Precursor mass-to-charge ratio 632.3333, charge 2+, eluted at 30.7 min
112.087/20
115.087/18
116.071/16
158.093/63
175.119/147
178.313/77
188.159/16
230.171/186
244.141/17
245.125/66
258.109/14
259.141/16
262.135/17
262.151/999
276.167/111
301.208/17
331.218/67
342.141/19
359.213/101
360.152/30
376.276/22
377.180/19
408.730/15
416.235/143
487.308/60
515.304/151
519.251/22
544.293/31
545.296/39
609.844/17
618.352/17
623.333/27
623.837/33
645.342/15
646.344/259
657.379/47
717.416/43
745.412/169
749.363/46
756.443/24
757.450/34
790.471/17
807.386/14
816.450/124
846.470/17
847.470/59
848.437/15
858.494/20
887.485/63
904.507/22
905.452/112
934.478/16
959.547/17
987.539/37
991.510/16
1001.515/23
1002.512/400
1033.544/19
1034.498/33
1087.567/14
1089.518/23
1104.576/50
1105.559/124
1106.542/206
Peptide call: [TMT6plex]-EGVMVAADSR
Conf.: 99%
Formula: C49[13C]4H91N14[15N]O18S; Calculated monoisotopic mass: 1262.6492 Da; Precursor error: +2.3 ppm; Matched intensity: 73%; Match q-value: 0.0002
Peak assignments:
| m/z | ion |
|---|---|
| 175.119 | y1 |
| 262.151 | y2 |
| 377.180 | y3 |
| 519.251 | y5 |
| 749.363 | y7 |
| 848.437 | y8 |
| 905.452 | y9 |
| 359.213 | b1 |
| 416.235 | b2 |
| 515.304 | b3 |
| 646.344 | b4 |
| 745.412 | b5 |
| 816.450 | b6 |
| 887.485 | b7 |
| 1002.512 | b8 |
| 158.093 | y1-NH3 |
| 244.141 | y2-H2O |
| 245.125 | y2-NH3 |
| 360.152 | y3-NH3 |
| 331.218 | a1 |
| 487.308 | a3 |
| 618.352 | a4 |
| 717.416 | a5 |
| 623.333 | precursor-H2O++ |
| 258.109 | internal-AAD |
| 112.087 | imm(R-NH3) |
| 230.171 | whole tag |
| 623.837 | precursor-H2O++ isotope |
Likely also present: [TMT6plex]-ADQIVTETR (2+, m/z 631.35): y2 276.167, b3 544.293, b4 657.379, b5 756.443, y7 846.470

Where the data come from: This one is from Arabidopsis thaliana. Sample details: strain: Col-4; material: seedlings; genotype: wild type; medium: half-strength Murashige and Skoog, 1% sucrose, agar; fraction: 5. Proteolysis was carried out with trypsin. Instrument: Orbitrap Fusion Lumos; fragmentation: HCD.